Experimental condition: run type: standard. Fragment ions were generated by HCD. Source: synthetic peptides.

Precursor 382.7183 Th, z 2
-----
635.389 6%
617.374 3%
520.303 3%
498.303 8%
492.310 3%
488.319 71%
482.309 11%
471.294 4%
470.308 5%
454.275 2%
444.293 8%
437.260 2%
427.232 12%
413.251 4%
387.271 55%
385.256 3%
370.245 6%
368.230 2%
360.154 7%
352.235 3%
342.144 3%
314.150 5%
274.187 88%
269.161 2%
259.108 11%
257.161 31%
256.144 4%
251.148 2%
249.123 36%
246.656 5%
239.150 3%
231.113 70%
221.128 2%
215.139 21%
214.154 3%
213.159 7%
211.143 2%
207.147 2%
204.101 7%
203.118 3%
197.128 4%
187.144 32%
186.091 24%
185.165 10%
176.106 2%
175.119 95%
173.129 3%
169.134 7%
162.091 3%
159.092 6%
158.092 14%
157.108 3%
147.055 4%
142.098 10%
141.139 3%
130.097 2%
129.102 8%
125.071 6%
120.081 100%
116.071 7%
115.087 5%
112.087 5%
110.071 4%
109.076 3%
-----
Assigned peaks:
| m/z | ion |
|---|---|
| 175.119 | y1+ |
| 274.187 | y2+ |
| 387.271 | y3+ |
| 488.319 | y4+ |
| 635.389 | y5+ |
| 157.108 | y1-H2O+ |
| 158.092 | y1-NH3+ |
| 257.161 | y2-NH3+ |
| 370.245 | y3-NH3+ |
| 470.308 | y4-H2O+ |
| 471.294 | y4-NH3+ |
| 617.374 | y5-H2O+ |
| 259.108 | b2-H2O+ |
| 360.154 | b3-H2O+ |
| 249.123 | a2+ |
| 185.165 | int(LV-CO) |
| 187.144 | int(TL-CO) |
| 197.128 | int(TL-H2O) |
| 213.159 | int(LV) |
| 215.139 | int(TL) |
| 112.087 | Imm-R-NH3 |
| 120.081 | Imm-F |
Putative IDs:
1) EFTLVR [99%]
Modifications: none
Error: -1.0 ppm
Matched intensity: 69%
Cleavages seen: 5 of 5
Order not shown by the fragments: none